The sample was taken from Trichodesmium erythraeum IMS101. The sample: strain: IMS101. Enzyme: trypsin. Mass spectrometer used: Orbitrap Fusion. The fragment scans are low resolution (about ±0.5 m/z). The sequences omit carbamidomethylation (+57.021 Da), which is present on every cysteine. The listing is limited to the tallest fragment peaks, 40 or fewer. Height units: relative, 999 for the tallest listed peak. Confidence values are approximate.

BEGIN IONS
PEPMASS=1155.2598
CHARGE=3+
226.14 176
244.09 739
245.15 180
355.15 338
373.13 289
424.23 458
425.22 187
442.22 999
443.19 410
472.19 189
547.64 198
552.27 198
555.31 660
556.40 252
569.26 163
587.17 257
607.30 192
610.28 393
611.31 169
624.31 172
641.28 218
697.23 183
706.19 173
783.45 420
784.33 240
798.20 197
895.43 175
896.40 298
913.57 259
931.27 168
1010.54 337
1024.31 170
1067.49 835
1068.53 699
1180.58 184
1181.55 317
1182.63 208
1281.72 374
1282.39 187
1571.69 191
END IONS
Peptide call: VDEQDQTNPLASLQVAALCETLGNLLDLPTPK
Probability correct: 90%
Modified residues: only the fixed ones | Bond coverage: 12 of 31 | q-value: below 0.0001 | From protein: Putative sensor protein (Tery_4298, Q10WT1) | Protein positions: 264-295 | Order taken from the database: V1-Q4, Q6-V15, A16-E20, L26-D27, P29-T30, P31-K32
Annotation:
y2-18: 226.14
y2: 244.09
y4-18: 424.23
y4: 442.22
y4 iso1: 443.19
b4: 472.19
y5: 555.31
y5 iso1: 556.40
b5-18: 569.26
b5: 587.17
y12(2+): 641.28
b6-18: 697.23
y13(2+) or b13(2+): 706.19
y7: 783.45
y7 iso1: 784.33
b7-18: 798.20
y8: 896.40
y17(2+): 913.57
y9: 1010.54
y10: 1067.49
y10 iso1: 1068.53
y11: 1180.58
y12: 1281.72